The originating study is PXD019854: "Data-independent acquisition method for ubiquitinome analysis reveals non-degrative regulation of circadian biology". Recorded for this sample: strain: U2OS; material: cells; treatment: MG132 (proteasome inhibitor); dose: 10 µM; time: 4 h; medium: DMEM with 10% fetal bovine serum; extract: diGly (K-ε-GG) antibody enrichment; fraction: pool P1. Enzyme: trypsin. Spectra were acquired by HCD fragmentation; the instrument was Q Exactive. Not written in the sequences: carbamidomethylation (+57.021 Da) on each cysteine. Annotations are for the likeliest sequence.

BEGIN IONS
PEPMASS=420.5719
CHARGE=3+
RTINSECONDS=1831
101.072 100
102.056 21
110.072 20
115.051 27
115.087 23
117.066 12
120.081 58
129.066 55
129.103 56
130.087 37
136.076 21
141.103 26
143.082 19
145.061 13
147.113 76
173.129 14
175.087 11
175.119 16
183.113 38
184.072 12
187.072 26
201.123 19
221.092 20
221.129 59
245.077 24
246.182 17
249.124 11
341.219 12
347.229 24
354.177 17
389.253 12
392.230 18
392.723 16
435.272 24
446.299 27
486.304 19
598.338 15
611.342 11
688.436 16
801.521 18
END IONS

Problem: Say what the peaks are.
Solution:
m/z 147.113: y1 +K
m/z 246.182: y2 +V
m/z 347.229: y3 +T
m/z 446.299: y4 +V
m/z 688.436: y5 +K(gg)
m/z 801.521: y6 +L
m/z 129.066: b2 +GA
m/z 129.103: y1-H2O
m/z 130.087: y1-NH3
m/z 101.072: a2
m/z 102.056: imm E

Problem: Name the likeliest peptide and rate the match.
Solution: GAGSGELK(gg)VTVK (prob. 99%)

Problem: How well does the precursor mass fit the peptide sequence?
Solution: theoretical_mz=420.5700; error=+4.6 ppm.